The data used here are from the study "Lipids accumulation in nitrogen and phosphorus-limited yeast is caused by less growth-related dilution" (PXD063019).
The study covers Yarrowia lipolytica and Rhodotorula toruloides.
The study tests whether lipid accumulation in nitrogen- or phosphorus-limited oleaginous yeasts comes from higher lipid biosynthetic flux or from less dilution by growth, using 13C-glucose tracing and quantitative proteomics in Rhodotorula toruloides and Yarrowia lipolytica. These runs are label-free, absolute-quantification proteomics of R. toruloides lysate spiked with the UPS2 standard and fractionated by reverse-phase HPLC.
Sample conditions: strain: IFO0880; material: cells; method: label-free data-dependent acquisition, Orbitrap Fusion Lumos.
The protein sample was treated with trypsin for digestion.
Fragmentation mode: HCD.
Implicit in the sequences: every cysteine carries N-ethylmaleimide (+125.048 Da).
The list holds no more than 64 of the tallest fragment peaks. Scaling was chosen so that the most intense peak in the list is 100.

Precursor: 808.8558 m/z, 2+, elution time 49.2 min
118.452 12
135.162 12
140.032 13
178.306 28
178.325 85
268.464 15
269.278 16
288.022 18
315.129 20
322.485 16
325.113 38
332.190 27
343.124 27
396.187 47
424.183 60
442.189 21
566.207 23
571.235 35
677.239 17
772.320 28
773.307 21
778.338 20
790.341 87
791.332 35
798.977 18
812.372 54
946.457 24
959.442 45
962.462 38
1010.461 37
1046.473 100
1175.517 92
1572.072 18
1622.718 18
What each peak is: 332.190 = y3+; 812.372 = y7+; 959.442 = y8+; 1046.473 = y9+; 1175.517 = y10+; 343.124 = b4+; 442.189 = b5+; 571.235 = b6+; 325.113 = b4-H2O+; 424.183 = b5-H2O+; 315.129 = a4+
Shortlist:
- [Gln->pyro-Glu]-QSGSVESFSYTEANK (very likely)
Modifications: cyclisation to pyroglutamate on the N-terminus | Chemical formula: C69H101N17O28 | Theoretical neutral mass: 1615.7002 Da | Precursor error: -1.9 ppm | Bond coverage: 6 of 14 | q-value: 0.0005 | Observed mass: 1615.697 Da